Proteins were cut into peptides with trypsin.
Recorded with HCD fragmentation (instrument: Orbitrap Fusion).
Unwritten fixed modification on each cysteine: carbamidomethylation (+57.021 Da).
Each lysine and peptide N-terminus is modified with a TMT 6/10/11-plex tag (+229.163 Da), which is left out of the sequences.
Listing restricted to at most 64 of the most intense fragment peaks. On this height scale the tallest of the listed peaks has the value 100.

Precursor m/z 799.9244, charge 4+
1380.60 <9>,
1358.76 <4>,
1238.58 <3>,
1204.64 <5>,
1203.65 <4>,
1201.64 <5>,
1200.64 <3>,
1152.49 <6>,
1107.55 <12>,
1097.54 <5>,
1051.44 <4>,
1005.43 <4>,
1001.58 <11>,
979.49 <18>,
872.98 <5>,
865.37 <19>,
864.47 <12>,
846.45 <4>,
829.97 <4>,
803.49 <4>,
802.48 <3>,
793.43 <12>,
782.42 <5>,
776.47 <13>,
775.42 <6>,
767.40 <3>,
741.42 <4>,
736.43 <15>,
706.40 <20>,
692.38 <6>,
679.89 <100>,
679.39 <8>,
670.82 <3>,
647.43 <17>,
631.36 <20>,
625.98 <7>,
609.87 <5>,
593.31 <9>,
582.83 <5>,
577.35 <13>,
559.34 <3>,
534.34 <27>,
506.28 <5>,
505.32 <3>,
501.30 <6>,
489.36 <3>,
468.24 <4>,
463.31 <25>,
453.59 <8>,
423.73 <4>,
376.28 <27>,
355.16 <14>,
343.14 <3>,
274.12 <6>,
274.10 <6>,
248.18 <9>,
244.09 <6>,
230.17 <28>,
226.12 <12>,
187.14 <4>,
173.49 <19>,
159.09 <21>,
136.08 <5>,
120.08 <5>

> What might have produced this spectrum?
FESISADQMTLSWLPPKDDGGSK
Confidence: near certain

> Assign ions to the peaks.
120.08 Imm-F
159.09 Imm-W
230.17 intact tag
244.09 DQ internal
274.10 SAD internal
274.12 SW internal
376.28 y1
453.59 y9 3+
463.31 y2
506.28 b2
559.34 y4-H2O
577.35 y4
582.83 y7 2+
593.31 b3
631.36 y8 2+
679.89 y9 2+
692.38 y5
706.40 b4
736.43 y10 2+
775.42 b5-H2O
782.42 PPKDD internal
793.43 b5
846.45 b6-H2O
864.47 b6
872.98 y12 2+
979.49 b7
1107.55 b8
1238.58 b9
1358.76 y9

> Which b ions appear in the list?
b2, b3, b4, b5, b6, b7, b8 and b9.

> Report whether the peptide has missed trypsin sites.
1 missed: after K17.